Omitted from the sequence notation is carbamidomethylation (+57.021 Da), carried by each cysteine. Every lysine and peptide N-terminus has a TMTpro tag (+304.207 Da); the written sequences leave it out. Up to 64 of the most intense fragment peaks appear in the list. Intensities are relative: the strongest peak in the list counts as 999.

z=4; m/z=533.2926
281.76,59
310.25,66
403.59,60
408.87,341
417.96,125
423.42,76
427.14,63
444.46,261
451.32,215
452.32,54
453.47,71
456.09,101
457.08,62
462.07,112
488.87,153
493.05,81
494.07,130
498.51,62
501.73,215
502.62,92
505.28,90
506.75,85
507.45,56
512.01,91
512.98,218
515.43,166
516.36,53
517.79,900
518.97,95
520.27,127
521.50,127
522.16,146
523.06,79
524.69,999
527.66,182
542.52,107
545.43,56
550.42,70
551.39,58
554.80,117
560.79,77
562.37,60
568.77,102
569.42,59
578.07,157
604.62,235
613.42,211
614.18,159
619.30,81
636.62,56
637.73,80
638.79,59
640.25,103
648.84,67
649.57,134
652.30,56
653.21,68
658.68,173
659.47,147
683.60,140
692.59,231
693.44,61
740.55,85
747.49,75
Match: AEGGQSAAAHSAHTVK, 0.99
PTMs: only the fixed ones
Calculated mass: 2129.1475 Da
Mass error: -2.9 ppm
Intensity explained: 38%
Cleavages seen: 11 of 15
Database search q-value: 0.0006
Protein: Deubiquitinating protein VCPIP1 (VCPIP1, Q96JH7)
Taxon: Homo sapiens
Measured neutral mass: 2129.141 Da
Fragment ions: 451.32 = y1 | 452.32 = y1 isotope | 488.87 = b8++ | 505.28 = b2 | 517.79 = y13-H2O+++ | 524.69 = b9++ | 550.42 = y2 | 562.37 = b3 | 578.07 = y8++ | 613.42 = y9++ | 619.30 = b4 | 648.84 = y10++ | 692.59 = y11++ | 740.55 = b13++

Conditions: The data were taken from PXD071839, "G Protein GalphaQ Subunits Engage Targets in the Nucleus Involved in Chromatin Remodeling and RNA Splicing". Sampled organism(s): Homo sapiens. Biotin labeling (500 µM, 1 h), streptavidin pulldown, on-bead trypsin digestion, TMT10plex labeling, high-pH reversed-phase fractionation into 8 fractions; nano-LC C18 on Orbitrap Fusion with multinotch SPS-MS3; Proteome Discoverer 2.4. Experimental condition: strain: HEK293A; material: cells; extract: streptavidin pulldown of biotinylated proteins; multiplexed conditions: Galphaq(Q209L)-TurboID, Galphaq(wild type)-TurboID, TurboID-CaaX control. Digestion of the proteins employed trypsin. Instrument: Orbitrap Fusion (fragmentation by CID). MS2 resolution: low (0.5 m/z tolerance).